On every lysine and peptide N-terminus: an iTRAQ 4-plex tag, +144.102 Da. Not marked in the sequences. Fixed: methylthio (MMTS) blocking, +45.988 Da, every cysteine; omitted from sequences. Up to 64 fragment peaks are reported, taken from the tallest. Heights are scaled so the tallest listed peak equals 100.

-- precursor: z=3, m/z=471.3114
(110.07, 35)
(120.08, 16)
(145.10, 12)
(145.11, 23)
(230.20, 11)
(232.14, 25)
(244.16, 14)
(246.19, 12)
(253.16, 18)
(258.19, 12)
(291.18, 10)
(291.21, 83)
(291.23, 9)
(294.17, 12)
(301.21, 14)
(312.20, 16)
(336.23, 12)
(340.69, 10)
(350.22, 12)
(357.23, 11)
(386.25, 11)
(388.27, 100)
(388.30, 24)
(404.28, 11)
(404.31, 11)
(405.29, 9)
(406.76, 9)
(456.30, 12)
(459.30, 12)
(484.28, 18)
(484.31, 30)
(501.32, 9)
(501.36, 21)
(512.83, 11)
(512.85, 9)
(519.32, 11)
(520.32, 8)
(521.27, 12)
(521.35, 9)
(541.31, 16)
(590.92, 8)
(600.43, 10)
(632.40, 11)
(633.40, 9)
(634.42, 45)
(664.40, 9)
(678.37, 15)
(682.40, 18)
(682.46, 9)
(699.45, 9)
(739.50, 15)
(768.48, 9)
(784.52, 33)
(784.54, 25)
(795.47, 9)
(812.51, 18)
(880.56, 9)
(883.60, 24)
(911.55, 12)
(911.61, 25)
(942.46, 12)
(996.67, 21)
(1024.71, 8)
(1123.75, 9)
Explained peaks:
ion	m/z
y1 +K	291.21
y2 +P	388.27
y3 +L	501.36
y4 +V	600.43
y7 +PTL	911.61
b3 +SLR	501.32
b5 2+ +PT	350.22
b6 +L	812.51
b6 2+	406.76
b7 2+ +V	456.30
b8 2+ +L	512.83
b3-NH3	484.31
b4-NH3 2+	291.18
b5-NH3	682.40
a6	784.52
whole tag	145.11
Match: SLRPTLVLPK (99%)
Mods: only the fixed ones | Molecular formula: C60[13C]6H118N16[15N]2O15 | Calculated monoisotopic mass: 1410.9166 Da | Share of listed intensity explained: 39% | Backbone bonds with an ion: 6 of 9 | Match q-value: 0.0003 | Order taken from the database: S1-R3, P4-T5

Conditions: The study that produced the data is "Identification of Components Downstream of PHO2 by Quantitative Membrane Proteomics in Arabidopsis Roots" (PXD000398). Sample organism: Arabidopsis thaliana. Conditions of this sample: material: root; fraction: SCX fraction 48. Protease: trypsin. Source instrument: TripleTOF 5600.